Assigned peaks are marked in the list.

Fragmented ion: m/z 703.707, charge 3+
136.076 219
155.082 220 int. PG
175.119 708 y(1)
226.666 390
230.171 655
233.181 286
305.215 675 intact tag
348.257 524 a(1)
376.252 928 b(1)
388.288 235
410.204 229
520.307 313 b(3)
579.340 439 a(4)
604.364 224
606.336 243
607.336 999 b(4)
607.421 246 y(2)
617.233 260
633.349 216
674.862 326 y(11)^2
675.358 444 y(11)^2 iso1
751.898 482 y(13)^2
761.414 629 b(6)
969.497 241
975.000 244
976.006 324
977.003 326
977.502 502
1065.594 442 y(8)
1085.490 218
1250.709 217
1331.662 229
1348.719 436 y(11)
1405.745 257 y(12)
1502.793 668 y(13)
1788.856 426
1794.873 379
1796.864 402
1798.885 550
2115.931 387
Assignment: [+304.2071]-ASGSPGPGEGSAGGEK[+304.2071]R
Chance of being right: 0.99
Other candidates: none found
Elemental formula: C75[13C]14H147N23[15N]4O31
Calculated monoisotopic mass: 2108.1107 Da
Matched intensity: 54%
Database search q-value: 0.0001
Observed mass: 2108.099 Da
Termini: one end was not made by the enzyme
Residues the ladder does not order: S2-G3, P7-E9, G10-E15

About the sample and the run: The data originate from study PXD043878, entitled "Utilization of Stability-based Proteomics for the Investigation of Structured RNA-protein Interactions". Sample from Homo sapiens. The sample: strain: LNCaP; material: nuclear lysate. Protein digestion was performed with trypsin. Instrument used: Orbitrap Exploris 480. Fragmentation used: HCD.